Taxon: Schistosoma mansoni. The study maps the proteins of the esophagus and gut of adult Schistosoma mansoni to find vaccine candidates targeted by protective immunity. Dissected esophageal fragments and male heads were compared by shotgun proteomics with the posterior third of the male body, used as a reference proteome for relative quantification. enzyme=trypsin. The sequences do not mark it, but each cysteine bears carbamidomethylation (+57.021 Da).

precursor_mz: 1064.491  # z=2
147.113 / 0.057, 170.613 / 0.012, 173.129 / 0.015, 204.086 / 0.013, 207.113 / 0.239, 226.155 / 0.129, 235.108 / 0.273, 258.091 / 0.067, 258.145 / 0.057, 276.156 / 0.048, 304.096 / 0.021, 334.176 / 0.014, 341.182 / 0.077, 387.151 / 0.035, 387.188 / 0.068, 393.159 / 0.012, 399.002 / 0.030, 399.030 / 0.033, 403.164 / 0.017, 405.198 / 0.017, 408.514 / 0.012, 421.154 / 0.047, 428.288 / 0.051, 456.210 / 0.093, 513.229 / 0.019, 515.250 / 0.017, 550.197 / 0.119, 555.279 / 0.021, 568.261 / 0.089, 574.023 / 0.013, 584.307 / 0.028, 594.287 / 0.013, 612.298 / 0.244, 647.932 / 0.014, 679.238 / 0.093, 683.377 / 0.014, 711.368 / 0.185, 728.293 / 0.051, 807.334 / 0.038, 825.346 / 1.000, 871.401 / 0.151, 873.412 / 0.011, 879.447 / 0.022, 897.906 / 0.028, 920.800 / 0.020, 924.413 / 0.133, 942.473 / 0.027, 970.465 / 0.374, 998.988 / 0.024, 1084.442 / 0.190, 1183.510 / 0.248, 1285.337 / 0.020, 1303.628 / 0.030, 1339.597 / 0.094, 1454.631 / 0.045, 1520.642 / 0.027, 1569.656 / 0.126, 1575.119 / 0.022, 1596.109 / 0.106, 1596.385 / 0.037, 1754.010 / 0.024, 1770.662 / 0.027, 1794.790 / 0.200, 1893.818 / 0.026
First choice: SFVPKDDGVVCVPCYEEK - near certain
Formula: C93H142N22O31S2
Monoisotopic mass: 2126.9653 Da
Share of listed intensity explained: 73%
Backbone bonds with an ion: 14 of 17
Species: Schistosoma mansoni
Observed mass: 2126.967 Da
Assignments:
- y1+, 147.113
- a2+, 207.113
- internal PK, 226.155
- b2+, 235.108
- internal PC, 258.091
- y2-H2O+, 258.145
- y2+, 276.156
- b3+, 334.176
- internal PKD, 341.182
- internal DDGV, 387.151
- y3-H2O+, 387.188
- y3+, 405.198
- internal PCY, 421.154
- internal PKDD, 456.210
- internal PKDDG, 513.229
- internal PCYE, 550.197
- y4+, 568.261
- internal PKDDGV, 612.298
- internal PCYEE, 679.238
- y5+, 728.293
- y6-H2O+, 807.334
- y6+, 825.346
- y15++, 897.906
- y7+, 924.413
- y8+, 1084.442
- y9+, 1183.510
- b12+, 1303.628
- y11+, 1339.597
- y12+, 1454.631
- y13+, 1569.656
- y15+, 1794.790